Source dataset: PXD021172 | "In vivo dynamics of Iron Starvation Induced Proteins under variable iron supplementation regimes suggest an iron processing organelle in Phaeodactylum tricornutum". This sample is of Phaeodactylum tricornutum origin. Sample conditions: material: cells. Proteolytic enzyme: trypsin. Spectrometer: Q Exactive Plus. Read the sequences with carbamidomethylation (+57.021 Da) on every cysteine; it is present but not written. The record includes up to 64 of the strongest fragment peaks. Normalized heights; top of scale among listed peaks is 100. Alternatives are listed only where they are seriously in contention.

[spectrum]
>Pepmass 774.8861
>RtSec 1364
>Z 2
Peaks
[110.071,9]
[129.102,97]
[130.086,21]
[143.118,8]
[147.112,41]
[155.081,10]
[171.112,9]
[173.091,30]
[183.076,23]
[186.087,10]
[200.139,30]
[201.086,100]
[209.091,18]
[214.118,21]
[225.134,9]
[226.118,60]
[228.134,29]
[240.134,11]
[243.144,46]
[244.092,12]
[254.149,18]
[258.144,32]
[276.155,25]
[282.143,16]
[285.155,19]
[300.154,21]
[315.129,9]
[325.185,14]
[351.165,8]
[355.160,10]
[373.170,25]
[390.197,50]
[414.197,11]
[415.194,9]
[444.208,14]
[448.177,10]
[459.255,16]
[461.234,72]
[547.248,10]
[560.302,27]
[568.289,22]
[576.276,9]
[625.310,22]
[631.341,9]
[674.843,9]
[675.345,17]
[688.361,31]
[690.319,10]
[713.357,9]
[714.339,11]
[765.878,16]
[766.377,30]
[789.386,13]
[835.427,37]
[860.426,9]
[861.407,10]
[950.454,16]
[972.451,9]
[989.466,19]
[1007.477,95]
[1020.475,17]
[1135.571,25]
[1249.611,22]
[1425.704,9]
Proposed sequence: EAVNKGDFGAVANEK
Match probability: 0.99
Close rivals: n/a
Share of listed intensity explained: 78% | Backbone bonds with an ion: 13 of 14 | Taxon: Phaeodactylum tricornutum
Fragment assignments:
147.112  y_1
276.155  y_2
390.197  y_3
461.234  y_4
560.302  y_5
631.341  y_6
688.361  y_7
835.427  y_8
950.454  y_9
1007.477  y_10
1135.571  y_11
568.289  y_11++
1249.611  y_12
625.310  y_12++
674.843  y_13++
201.086  b_2
300.154  b_3
414.197  b_4
714.339  b_7
861.407  b_8
989.466  b_10
129.102  y_1-H2O
130.086  y_1-NH3
258.144  y_2-H2O
373.170  y_3-NH3
444.208  y_4-NH3
183.076  b_2-H2O
282.143  b_3-H2O
173.091  a_2
765.878  prec-H2O++
766.377  prec-NH3++
143.118  internal AV-CO
171.112  internal AV
186.087  internal AN
214.118  internal VN
228.134  internal GAV
243.144  internal NK
244.092  internal NE
285.155  internal AVN
315.129  internal ANE
415.194  internal NKGD